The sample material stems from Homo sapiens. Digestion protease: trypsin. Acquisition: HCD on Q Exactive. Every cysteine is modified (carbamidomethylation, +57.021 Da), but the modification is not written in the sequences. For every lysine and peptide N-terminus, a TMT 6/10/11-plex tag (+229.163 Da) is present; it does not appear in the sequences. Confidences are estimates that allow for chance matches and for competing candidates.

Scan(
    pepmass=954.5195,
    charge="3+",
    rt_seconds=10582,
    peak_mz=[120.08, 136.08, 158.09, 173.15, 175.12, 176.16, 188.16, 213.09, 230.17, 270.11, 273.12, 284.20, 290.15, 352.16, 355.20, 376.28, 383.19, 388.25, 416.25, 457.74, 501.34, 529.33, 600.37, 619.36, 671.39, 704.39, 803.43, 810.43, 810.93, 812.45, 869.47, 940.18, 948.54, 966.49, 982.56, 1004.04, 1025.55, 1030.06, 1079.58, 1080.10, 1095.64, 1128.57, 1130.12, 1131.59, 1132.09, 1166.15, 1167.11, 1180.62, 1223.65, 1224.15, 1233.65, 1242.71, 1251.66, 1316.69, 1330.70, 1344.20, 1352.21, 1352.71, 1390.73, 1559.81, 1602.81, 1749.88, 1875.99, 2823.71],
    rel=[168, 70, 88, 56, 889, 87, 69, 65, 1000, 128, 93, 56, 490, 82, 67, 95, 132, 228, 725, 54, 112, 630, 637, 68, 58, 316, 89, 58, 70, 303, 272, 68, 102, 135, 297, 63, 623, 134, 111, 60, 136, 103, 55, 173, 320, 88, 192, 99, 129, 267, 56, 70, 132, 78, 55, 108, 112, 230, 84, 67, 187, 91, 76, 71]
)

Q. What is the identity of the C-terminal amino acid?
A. R (arginine).

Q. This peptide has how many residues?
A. A total of 23 residues.

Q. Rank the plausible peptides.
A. WLAPDGLIFPDRATLYVTAIEDR, 99%

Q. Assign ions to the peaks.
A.
mz,ion
175.12,y1 +R
290.15,y2 +D
803.43,y7
966.49,y8 +Y
1079.58,y9 +L
1180.62,y10 +T
1251.66,y11 +A
704.39,y12 2+ +R
810.43,y14 2+ +PD
1025.55,y18 2+
1131.59,y20 2+ +PD
1167.11,y21 2+ +A
1223.65,y22 2+ +L
416.25,b1 +W
529.33,b2 +L
600.37,b3 +A
812.45,b5 +PD
869.47,b6 +G
982.56,b7 +L
1095.64,b8 +I
1242.71,b9 +F
948.54,b15 2+
1030.06,b16 2+ +Y
1130.12,b18 2+ +VT
158.09,y1-NH3
273.12,y2-NH3
1233.65,y11-H2O
1390.73,y12-NH3
1602.81,y14-NH3
1749.88,y15-NH3
388.25,a1
501.34,a2
213.09,int PD
270.11,int PDG
284.20,int GLI
383.19,int PDGL
120.08,imm F
136.08,imm Y
230.17,tag ion
810.93,y14 2+ isotope
1132.09,y20 2+ isotope
1224.15,y22 2+ isotope

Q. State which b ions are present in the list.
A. b1, b2, b3, b5, b6, b7, b8, b9, b15, b16 and b18.

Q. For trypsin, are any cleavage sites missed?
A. Yes, 1: after R12.

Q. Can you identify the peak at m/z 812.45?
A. Ion b5 is the peak at m/z 812.45: the first 5 residues (WLAPD), charge 1+.